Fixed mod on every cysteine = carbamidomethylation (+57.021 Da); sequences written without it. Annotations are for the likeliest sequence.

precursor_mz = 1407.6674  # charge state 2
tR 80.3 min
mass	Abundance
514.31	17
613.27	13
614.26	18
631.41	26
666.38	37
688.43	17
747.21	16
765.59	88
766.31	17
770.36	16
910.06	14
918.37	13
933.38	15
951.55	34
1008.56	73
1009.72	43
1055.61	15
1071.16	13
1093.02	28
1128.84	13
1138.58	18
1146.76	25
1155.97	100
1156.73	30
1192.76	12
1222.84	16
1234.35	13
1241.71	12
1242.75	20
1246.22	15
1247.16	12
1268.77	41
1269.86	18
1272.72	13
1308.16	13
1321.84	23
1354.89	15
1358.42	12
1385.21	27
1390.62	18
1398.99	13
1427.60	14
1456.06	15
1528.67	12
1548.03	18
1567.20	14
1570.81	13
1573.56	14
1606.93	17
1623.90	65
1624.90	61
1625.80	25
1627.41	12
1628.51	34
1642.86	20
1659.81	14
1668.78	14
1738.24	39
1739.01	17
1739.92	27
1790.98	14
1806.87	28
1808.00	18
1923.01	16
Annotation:
mz,ion
666.38,y5
765.59,y6 +V
951.55,y7 +W
1008.56,y8 +G
1268.77,y10 +LF
1623.90,y13 +PEE
631.41,b7
1659.81,b16
1806.87,b17 +F
1138.58,y9-NH3
1234.35,y21-H2O++
613.27,b7-H2O
614.26,b7-NH3
1528.67,b15-H2O
1642.86,b16-NH3
1398.99,precursor-H2O++
1009.72,y8 isotope
1269.86,y10 isotope
1624.90,y13 isotope
1808.00,b17 isotope
Sequence: GSNAVMAPSFDNPEELFGWVNTYLR
Match probability: 0.90
Other contenders: none
Modifications: none; Share of listed intensity explained: 43%; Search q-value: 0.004; Measured neutral mass: 2813.320 Da; Specificity: one end was not made by the enzyme

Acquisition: This sample is of Cutibacterium granulosum DSM 20700 origin. Peptides were generated by digestion with trypsin. Run on Orbitrap Fusion Lumos, fragmented with CID. Fragments were measured at unit resolution, so match them within 0.5 m/z.